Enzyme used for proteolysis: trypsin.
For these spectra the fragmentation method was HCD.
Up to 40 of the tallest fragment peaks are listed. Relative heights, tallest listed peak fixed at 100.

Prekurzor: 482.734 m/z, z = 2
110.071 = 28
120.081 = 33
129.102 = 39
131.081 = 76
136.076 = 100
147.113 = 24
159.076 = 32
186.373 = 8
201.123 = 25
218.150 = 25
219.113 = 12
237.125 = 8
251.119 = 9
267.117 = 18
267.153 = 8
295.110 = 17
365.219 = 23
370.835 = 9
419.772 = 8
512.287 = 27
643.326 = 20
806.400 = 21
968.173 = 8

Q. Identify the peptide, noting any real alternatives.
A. SAYMFFAK
Probability correct: 0.99
Close rivals: none close

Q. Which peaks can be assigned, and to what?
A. {"immonium F": 120.081, "y1-H2O": 129.102, "a2": 131.081, "immonium Y": 136.076, "y1": 147.113, "b2": 159.076, "y2-NH3": 201.123, "y2": 218.150, "FA internal": 219.113, "YM-CO internal": 267.117, "YM internal": 295.110, "y3": 365.219, "y4": 512.287, "y5": 643.326}